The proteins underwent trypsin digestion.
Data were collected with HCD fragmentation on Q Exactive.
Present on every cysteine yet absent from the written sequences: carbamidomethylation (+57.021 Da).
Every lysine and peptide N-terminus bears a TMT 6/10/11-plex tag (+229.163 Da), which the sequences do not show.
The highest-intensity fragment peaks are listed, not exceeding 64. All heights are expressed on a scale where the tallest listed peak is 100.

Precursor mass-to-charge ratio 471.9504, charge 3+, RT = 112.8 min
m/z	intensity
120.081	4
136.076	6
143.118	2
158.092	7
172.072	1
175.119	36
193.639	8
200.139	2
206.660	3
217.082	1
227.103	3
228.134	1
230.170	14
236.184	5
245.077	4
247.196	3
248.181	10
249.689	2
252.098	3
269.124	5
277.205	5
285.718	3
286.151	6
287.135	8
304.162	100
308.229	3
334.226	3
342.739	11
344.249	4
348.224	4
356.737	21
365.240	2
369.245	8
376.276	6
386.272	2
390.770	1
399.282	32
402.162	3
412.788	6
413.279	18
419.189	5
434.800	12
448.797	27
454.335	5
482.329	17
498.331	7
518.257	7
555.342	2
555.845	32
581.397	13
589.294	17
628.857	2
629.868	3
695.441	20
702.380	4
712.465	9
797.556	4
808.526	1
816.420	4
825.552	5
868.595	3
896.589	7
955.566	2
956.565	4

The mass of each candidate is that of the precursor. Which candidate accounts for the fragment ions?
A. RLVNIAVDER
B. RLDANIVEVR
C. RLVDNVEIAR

A, namely RLVNIAVDER. Number of matched b and y ions: 17 for A, 3 for B and 4 for C.

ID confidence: almost certain
Fragment matches: {"158.092": "y1-NH3", "175.119": "y1", "193.639": "b1++", "200.139": "internal NI-CO", "217.082": "internal DE-CO", "228.134": "internal NI", "230.170": "tag ion", "245.077": "internal DE", "286.151": "y2-H2O", "287.135": "y2-NH3", "304.162": "y2", "348.224": "b4-NH3++", "356.737": "b4++", "386.272": "b1", "402.162": "y3-NH3", "413.279": "b5++", "419.189": "y3", "448.797": "b6++", "482.329": "b2-NH3", "498.331": "b7++", "518.257": "y4", "555.845": "b8++", "581.397": "b3-NH3", "589.294": "y5", "695.441": "b4-NH3", "702.380": "y6", "712.465": "b4", "797.556": "a5", "808.526": "b5-NH3", "816.420": "y7", "825.552": "b5", "868.595": "a6", "896.589": "b6"}